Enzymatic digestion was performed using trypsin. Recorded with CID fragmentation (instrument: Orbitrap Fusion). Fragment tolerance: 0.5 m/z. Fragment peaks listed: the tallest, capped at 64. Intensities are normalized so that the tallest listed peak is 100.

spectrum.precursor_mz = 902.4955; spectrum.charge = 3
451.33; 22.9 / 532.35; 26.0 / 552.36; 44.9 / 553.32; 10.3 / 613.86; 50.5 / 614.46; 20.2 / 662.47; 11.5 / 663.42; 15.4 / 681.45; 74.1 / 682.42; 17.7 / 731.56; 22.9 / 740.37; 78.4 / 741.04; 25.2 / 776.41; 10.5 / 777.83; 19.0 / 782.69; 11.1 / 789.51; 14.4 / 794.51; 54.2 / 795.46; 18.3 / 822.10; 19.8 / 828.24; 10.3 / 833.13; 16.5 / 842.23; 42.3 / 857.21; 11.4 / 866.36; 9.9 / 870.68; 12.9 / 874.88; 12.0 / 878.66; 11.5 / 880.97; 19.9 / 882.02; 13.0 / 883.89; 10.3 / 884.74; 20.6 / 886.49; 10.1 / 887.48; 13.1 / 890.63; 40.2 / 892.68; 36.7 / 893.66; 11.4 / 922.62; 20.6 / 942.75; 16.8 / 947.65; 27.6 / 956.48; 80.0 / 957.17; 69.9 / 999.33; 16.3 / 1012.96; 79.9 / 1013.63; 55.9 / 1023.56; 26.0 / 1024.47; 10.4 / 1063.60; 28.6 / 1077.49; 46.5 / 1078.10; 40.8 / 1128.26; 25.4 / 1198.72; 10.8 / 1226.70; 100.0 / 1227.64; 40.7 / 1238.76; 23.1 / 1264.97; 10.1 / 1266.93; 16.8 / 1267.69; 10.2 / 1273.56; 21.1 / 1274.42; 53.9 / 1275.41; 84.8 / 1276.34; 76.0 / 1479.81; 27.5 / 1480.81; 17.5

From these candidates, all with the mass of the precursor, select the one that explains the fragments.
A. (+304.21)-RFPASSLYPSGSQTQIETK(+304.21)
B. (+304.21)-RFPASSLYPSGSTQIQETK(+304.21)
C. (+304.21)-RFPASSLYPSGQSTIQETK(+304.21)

Result: A, (+304.21)-RFPASSLYPSGSQTQIETK(+304.21). Matched b and y ions by option: 24 for A, 21 for B and 21 for C.

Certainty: almost certain, 99%
Fragment assignments:
451.33 → y1
532.35 → b7 2+
552.36 → y2
553.32 → y2 isotope
613.86 → b8 2+
662.47 → b9 2+
663.42 → y3-H2O
681.45 → y3
682.42 → y3 isotope
731.56 → y11-H2O 2+
740.37 → y11 2+
776.41 → b4
777.83 → b12 2+
794.51 → y4
795.46 → y4 isotope
822.10 → y12 2+
833.13 → b13-H2O 2+
842.23 → b13 2+
878.66 → y13 2+
892.68 → b14 2+
922.62 → y5
947.65 → b15-H2O 2+
956.48 → b15 2+
1012.96 → b16 2+
1023.56 → y6
1024.47 → y6 isotope
1063.60 → b7
1077.49 → b17 2+
1128.26 → b18 2+
1198.72 → a8
1226.70 → b8
1227.64 → b8 isotope
1238.76 → y8
1479.81 → y11
1480.81 → y11 isotope